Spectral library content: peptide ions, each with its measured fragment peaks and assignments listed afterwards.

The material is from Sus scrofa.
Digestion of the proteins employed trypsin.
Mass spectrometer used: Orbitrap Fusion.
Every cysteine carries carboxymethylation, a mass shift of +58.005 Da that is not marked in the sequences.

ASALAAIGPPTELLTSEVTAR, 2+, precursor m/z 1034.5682
	212.104|6.7 b(3)-H2O
	256.166|3.4 int. ALA
	283.141|4.0
	298.178|2.2
	301.152|2.8
	315.204|2.6 a(4)
	325.189|6.9 b(4)-H2O
	327.204|4.4 int. ALAA
	343.199|6.0 b(4)
	347.206|3.0 y(3)
	354.179|2.9
	369.214|4.8
	372.190|6.7
	386.242|4.3 a(5)
	396.226|18.7 b(5)-H2O
	414.237|14.7 b(5)
	440.254|5.6
	446.275|3.1 y(4)
	453.247|3.1
	457.280|7.3 a(6)
	467.264|14.7 b(6)-H2O
	471.259|3.4
	482.301|3.9
	485.275|30.6 b(6)
	509.312|3.9
	514.305|2.1
	524.286|5.4
	527.320|5.1
	542.297|11.0
	553.342|2.6
	566.333|3.3
	570.363|2.5 a(7)
	580.349|4.2 b(7)-H2O
	584.346|2.9
	598.360|5.9 b(7)
	610.360|2.7
	627.389|2.1 a(8)
	637.370|3.6 b(8)-H2O
	655.382|5.9 b(8)
	662.350|3.6 y(6)
	707.388|28.1 y(13)(2+)
	707.889|28.2 y(13)(2+)+i
	735.902|2.3 y(14)(2+)
	736.402|4.9
	763.399|5.9 y(7)
	876.483|4.5 y(8)
	989.570|5.0 y(9)
	1026.072|2.5
	1118.600|2.7
	1200.635|2.2
	1219.654|1.9 y(11)
	1316.714|7.3 y(12)
	1370.728|1.9
	1396.744|2.2 y(13)-NH3
	1413.766|75.5 y(13)
	1453.786|3.6
	1470.788|92.9 y(14)
	1471.790|100.0 y(14)+i
	1583.874|17.4 y(15)
	1584.875|21.0 y(15)+i
	1654.912|6.9 y(16)
	1655.913|11.7 y(16)+i
	1725.954|3.9 y(17)
	1726.957|5.0 y(17)+i
How sure: very high